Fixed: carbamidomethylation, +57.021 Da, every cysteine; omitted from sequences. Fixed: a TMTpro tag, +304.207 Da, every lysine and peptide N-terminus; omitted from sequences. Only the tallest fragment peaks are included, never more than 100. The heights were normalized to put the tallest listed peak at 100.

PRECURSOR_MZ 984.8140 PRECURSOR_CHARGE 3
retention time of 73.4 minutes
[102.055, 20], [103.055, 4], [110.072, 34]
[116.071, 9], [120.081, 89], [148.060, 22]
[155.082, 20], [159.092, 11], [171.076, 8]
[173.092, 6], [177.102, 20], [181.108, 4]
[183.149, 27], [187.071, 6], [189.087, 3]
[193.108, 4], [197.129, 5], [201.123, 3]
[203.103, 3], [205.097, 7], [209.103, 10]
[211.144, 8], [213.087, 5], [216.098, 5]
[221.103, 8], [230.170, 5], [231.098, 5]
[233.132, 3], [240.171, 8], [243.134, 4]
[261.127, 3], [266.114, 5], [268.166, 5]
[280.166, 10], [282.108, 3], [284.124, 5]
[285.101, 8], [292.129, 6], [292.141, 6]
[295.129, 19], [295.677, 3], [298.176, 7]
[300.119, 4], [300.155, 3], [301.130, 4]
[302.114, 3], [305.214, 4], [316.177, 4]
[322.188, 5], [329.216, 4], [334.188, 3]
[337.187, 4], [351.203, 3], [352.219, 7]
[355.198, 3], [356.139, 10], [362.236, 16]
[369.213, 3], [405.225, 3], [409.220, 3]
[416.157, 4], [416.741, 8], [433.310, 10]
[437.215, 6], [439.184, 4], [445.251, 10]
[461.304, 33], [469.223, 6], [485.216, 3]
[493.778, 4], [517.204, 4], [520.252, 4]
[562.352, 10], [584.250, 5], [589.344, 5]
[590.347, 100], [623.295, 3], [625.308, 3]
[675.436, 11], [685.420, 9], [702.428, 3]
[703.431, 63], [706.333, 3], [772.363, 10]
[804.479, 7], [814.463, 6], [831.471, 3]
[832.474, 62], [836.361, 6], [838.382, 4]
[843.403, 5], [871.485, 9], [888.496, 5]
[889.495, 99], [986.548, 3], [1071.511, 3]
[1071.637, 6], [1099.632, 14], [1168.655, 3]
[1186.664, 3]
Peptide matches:
1. GVEIEGPLSTETNWDIAHM[Oxidation]ISGFE, probability 0.99
Theoretical neutral mass: 2951.4183 Da | Share of listed intensity explained: 86% | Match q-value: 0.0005 | Protein match: Proteasome subunit beta type-4 (PSMB4, P28070) | Residues: 241-264 | Species: Homo sapiens | Measured neutral mass: 2951.420 Da | Residues the ladder does not order: T10-A17, H18-I20, S21-G22
Matched peaks: 590.347 = b3, 889.495 = b6, 120.081 = imm F, 703.431 = b4, 832.474 = b5, 110.072 = imm H, 461.304 = b2, 183.149 = int. PL-CO, 148.060 = y1, 102.055 = imm E, 177.102 = int. GF-CO, 155.082 = int. GP, 295.129 = y2, 362.236 = b1, 1099.632 = b8, 159.092 = imm W, 675.436 = a4, 562.352 = a3, 772.363 = y7-CH4SO, 280.166 = int. PLS-H2O, 356.139 = int. AHM[Oxidation], 433.310 = a2, 209.103 = int. AH, 871.485 = b6-H2O, 685.420 = b4-H2O, 285.101 = int. HM[Oxidation], 171.076 = int. ST-H2O, 211.144 = int. PL, 205.097 = int. GF, 298.176 = int. PLS, 804.479 = a5, 814.463 = b5-H2O, 469.223 = int. IAHM[Oxidation], 1071.637 = a8, 437.215 = int. DIAH, 292.129 = int. SGF, 836.361 = y7, 187.071 = int. EG, 268.166 = int. GPL, 284.124 = int. EGP, 231.098 = int. TE, 213.087 = int. TE-H2O, 322.188 = int. IAH, 216.098 = int. TN, 843.403 = y8-CH4SO, 266.114 = int. EGP-H2O, 243.134 = int. EI, 416.157 = int. NWD, 439.184 = y4, 305.214 = intact tag, 517.204 = int. TNWD, 181.108 = int. AH-CO, 301.130 = int. NW, 1186.664 = b9, 355.198 = int. GPLS, 300.155 = int. IEG, 201.123 = int. LS, 233.132 = int. M[Oxidation]I-CO, 203.103 = int. TE-CO, 1071.511 = y10-CH4SO, 189.087 = int. ST, 261.127 = int. M[Oxidation]I, 986.548 = b7, 485.216 = int. HM[Oxidation]IS, 1168.655 = b9-H2O, 302.114 = int. WD

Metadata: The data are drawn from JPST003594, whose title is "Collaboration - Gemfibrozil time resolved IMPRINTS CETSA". Sample: Homo sapiens. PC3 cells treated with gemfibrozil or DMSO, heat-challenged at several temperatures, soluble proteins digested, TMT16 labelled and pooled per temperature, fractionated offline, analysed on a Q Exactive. The sample: strain: PC3; fraction: 8. The protease used was trypsin. Fragment spectra were generated by HCD and measured on Q Exactive.